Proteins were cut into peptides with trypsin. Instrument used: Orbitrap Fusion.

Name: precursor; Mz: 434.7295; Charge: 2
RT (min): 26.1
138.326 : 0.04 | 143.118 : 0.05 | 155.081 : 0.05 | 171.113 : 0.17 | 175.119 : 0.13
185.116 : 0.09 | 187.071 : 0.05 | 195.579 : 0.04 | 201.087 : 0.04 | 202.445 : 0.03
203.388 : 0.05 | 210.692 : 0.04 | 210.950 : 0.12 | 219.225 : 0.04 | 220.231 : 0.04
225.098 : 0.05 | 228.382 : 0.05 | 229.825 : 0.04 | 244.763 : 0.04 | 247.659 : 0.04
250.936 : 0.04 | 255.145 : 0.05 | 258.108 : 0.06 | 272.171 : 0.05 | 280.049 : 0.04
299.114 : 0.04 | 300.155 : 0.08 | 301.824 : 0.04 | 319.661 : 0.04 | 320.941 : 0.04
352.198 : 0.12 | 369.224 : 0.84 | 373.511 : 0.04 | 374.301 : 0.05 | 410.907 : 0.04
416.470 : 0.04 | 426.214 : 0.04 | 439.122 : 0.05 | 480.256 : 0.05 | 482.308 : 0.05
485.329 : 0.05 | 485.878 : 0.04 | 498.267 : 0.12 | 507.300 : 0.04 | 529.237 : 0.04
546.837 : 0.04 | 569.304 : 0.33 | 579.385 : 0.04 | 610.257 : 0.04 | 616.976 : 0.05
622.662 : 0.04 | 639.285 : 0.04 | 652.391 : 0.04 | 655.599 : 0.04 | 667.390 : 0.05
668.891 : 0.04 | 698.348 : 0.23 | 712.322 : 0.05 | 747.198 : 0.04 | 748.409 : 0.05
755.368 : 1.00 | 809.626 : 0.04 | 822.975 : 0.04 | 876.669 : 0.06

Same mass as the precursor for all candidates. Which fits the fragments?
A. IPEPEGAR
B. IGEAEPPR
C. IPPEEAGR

B: IGEAEPPR. Match counts for b and y ions: 2 for A, 9 for B and 2 for C.

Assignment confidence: 99%
Marked peaks: y7 = 755.368, y3 = 369.224, y5 = 569.304, y6 = 698.348, b2 = 171.113, y1 = 175.119, y3-NH3 = 352.198, y4 = 498.267, b3 = 300.155, internal GEA = 258.108, a2 = 143.118, y2-NH3 = 255.145, y4-H2O = 480.256, internal GE = 187.071, y2 = 272.171, internal EA = 201.087, precursor-NH3++ = 426.214